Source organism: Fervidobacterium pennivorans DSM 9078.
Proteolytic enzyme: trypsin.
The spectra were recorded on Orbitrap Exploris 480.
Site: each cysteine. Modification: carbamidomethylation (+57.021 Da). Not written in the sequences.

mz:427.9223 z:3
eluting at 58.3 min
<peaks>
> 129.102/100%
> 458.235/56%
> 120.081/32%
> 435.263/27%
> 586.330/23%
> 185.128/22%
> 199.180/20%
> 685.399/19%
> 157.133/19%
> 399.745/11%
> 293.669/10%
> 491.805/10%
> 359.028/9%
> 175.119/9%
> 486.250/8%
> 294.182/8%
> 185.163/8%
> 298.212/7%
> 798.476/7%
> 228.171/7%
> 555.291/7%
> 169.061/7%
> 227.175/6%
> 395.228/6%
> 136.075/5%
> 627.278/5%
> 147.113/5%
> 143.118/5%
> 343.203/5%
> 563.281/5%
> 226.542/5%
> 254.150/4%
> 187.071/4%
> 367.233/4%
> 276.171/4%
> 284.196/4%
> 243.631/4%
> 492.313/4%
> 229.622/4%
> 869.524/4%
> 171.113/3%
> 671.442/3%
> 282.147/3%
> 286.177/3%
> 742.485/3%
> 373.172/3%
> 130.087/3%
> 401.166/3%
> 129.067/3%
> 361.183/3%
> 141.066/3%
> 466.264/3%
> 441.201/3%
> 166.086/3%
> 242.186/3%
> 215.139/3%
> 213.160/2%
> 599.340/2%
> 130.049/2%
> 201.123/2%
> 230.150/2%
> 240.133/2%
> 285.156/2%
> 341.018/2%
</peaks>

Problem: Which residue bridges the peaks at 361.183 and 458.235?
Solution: Between the peaks lies a gap of 97.052, matching proline (P), for which the residue mass is 97.053.

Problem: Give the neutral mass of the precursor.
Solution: The m/z less the proton mass (1.00728), all multiplied by 3, is 1280.745 Da.

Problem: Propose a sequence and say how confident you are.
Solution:
  EGLLALVKPGER: very strong

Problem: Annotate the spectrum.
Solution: 175.119 -> y1 | 361.183 -> y3 | 458.235 -> y4 | 229.622 -> y4 2+ | 586.330 -> y5 | 293.669 -> y5 2+ | 685.399 -> y6 | 343.203 -> y6 2+ | 798.476 -> y7 | 399.745 -> y7 2+ | 869.524 -> y8 | 435.263 -> y8 2+ | 491.805 -> y9 2+ | 187.071 -> b2 | 285.156 -> y5-NH3 2+ | 169.061 -> b2-H2O | 282.147 -> b3-H2O | 395.228 -> b4-H2O | 466.264 -> b5-H2O | 284.196 -> GLL internal | 298.212 -> LLA internal

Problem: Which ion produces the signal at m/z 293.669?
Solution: Ion: y5 2+. m/z: 293.669. Corresponds to the last 5 residues (KPGER), charge 2+.

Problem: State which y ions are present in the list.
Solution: y1, y3, y4, y5, y6, y7, y8 and y9.

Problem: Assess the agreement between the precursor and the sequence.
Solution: Calculation gives m/z 427.9224, hence an error of -0.1 ppm.

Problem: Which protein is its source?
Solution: P-type Cu(+) transporter (Ferpe_1771, H9UE81), residues 232 to 243.